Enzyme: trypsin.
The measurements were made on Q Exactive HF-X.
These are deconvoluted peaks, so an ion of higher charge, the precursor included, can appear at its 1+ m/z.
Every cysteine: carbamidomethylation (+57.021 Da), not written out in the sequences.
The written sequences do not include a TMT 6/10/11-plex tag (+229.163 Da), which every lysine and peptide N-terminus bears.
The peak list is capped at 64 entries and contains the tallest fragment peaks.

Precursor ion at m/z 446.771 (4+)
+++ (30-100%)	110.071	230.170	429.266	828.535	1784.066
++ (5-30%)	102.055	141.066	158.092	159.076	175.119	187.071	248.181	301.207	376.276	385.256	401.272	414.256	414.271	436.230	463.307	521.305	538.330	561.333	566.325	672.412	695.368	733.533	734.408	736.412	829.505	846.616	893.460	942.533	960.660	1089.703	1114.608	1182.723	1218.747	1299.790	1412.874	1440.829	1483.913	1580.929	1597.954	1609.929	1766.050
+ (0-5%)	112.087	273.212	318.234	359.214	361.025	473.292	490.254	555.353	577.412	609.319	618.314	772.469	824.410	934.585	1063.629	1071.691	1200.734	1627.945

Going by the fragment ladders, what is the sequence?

Converting the precursor at m/z 446.771 (4+) to neutral mass gives 1783.055 Da.

y series, C-terminal end first, starting from the mass of water plus a proton (19.018):
y1 376.276: +357.258 = K(+229.16)
y2 733.533: +357.257 = K(+229.16)
y3 846.616: +113.083 = L/I
y4 960.660: +114.044 = N
y5 1089.703: +129.043 = E
y6 1218.747: +129.044 = E
Spacing between the final y ion and MH+: 565.32 = a gap (residues unknown)

Series: b; read from: N-terminus; start: a proton (1.007):
b1 301.207: +300.200 = A with the terminal +229.16
b2 429.266: +128.059 = Q
b3 566.325: +137.059 = H
b4 695.368: +129.043 = E
b5 824.410: +129.042 = E

Result: AQHEENIKK, 1783.056 Da (calculated). The ladders do not distinguish L from I.

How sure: 0.99
What each peak is:
imm E 102.055
imm H 110.071
cleaved tag 230.170
a1 273.212
b1 301.207
y1 376.276
a2 401.272
b2 429.266
a3 538.330
b3 566.325
b4 695.368
y2 733.533
b5 824.410
y3 846.616
y4 960.660
y5-H2O 1071.691
y5 1089.703
y6-H2O 1200.734
y6 1218.747
p 1784.066